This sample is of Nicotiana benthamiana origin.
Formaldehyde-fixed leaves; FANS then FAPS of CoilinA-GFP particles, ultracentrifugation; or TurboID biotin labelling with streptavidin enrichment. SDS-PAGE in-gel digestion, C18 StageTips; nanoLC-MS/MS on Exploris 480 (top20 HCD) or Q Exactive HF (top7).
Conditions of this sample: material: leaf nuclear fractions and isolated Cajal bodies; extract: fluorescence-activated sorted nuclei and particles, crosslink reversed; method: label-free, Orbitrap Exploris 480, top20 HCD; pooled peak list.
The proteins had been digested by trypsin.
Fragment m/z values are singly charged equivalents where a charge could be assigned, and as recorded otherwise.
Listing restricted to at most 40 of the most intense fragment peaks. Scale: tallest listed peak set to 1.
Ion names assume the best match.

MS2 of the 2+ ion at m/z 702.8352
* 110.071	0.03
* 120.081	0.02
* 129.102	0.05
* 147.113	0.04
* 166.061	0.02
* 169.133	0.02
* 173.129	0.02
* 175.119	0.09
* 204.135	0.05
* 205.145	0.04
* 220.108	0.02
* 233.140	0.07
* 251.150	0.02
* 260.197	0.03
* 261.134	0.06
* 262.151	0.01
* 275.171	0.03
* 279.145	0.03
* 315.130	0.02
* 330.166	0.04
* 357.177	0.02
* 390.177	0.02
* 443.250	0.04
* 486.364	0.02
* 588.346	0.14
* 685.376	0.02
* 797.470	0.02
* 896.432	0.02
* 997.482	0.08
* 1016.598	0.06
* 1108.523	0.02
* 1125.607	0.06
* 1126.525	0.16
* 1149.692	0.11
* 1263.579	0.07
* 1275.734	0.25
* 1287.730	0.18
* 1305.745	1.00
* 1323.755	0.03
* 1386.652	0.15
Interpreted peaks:
y1	147.113
y2	204.135
y3	275.171
y8	896.432
y9	997.482
y10	1126.525
y11	1263.579
b2	279.145
y1-H2O	129.102
y10-H2O	1108.523
b2-H2O	261.134
b3-H2O	390.177
a2	251.150
imm. H	110.071
Best match: (+42.01)-VHETYDTELAGK
Estimated probability: 0.90
Modifications: acetylation on the N-terminus | Chemical formula: C61H93N15O23 | Mass error: -0.7 ppm | Share of listed intensity explained: 21% | Backbone bonds with an ion: 7 of 11 | Stretches of unproven order: Y5-L9